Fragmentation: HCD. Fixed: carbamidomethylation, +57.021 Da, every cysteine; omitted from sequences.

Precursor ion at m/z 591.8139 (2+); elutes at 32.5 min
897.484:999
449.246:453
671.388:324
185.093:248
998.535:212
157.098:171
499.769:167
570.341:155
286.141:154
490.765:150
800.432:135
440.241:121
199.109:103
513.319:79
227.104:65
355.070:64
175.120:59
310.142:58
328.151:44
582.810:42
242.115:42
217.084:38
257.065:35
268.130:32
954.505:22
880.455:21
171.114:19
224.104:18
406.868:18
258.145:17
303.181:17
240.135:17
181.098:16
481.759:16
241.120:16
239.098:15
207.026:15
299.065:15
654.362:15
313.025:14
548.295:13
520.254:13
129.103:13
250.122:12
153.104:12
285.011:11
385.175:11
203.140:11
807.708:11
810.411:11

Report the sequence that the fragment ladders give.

The neutral mass is 1181.613 Da for the 2+ precursor at m/z 591.8139.

From the C-terminus, the y series, with water plus one proton (19.018) as its origin:
y1 175.120: +156.102 = R
y2 303.181: +128.061 = Q
y4 513.319: +210.138 = tentatively L/I + P, order unknown
y5 570.341: +57.022 = G
y6 671.388: +101.047 = T
y7 800.432: +129.044 = E
y8 897.484: +97.052 = P
y9 998.535: +101.051 = T
From the final y ion to the whole peptide (MH+): 184.09 = tentatively P + S, order unknown

b ladder (N-terminus first), start = proton (1.007):
b2 185.093: +184.086 = tentatively P + S, order unknown
b3 286.141: +101.048 = T
b 880.455: +594.314 = a gap that this step does not resolve
From the final b ion to the full peptide (MH+, water subtracted): 284.15 = tentatively Q + R, order unknown

Reading, N- to C-terminus: <gap 184.086>TPETG<gap 210.138>QR (unresolved stretches are given as masses).

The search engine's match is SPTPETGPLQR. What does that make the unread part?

SP accounts for the 184.086 gap (calc. 184.085).
PL accounts for the 210.138 gap (calc. 210.137).
Calculated mass 1181.604 Da; observed 1181.613 Da.

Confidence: almost certain, 99%
Identified fragments: 897.484 -> y8; 449.246 -> y8^2+; 671.388 -> y6; 185.093 -> b2; 998.535 -> y9; 157.098 -> a2; 499.769 -> y9^2+; 570.341 -> y5; 286.141 -> b3; 490.765 -> y9-H2O^2+; 800.432 -> y7; 440.241 -> y8-H2O^2+; 199.109 -> int. PT; 513.319 -> y4; 227.104 -> int. PE; 175.120 -> y1; 310.142 -> int. TPE-H2O; 328.151 -> int. TPE; 582.810 -> p-H2O^2+; 268.130 -> b3-H2O; 880.455 -> b9; 171.114 -> int. PT-CO; 258.145 -> a3; 303.181 -> y2; 181.098 -> int. PT-H2O; 654.362 -> y6-NH3; 548.295 -> y10^2+; 385.175 -> int. PETG